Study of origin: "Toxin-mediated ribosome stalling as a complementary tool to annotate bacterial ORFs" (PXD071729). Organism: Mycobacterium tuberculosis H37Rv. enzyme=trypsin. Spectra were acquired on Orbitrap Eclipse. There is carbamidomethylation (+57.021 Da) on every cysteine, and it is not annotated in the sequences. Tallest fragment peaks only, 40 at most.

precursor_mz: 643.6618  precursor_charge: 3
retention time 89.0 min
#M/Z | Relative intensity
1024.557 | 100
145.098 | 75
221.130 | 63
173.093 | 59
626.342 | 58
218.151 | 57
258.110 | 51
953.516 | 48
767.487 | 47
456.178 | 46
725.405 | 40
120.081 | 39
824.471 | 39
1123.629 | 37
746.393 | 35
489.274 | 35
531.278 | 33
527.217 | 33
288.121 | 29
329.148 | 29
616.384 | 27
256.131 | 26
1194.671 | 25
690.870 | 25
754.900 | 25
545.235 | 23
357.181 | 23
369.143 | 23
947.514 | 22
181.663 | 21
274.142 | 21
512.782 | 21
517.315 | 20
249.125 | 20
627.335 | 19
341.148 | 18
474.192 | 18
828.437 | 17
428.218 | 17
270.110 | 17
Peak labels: 218.151 is y2 | 489.274 is y5 | 626.342 is y6 | 725.405 is y7 | 824.471 is y8 | 953.516 is y9 | 1024.557 is y10 | 512.782 is y10++ | 1123.629 is y11 | 1194.671 is y12 | 690.870 is y14++ | 754.900 is y15++ | 828.437 is y16++ | 173.093 is b2 | 274.142 is b3 | 746.393 is y15-NH3++ | 256.131 is b3-H2O | 145.098 is a2 | 221.130 is int. TF-CO | 249.125 is int. TF | 258.110 is int. DAA | 357.181 is int. DAAV | 120.081 is imm(F)
Proposed peptide: TATFQDAAVAEVVHGVDAK
P(correct): 99%
PTMs: none | Precursor mass error: -0.2 ppm | Cleavages seen: 13 of 18 | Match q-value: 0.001 | Taxon: Mycobacterium tuberculosis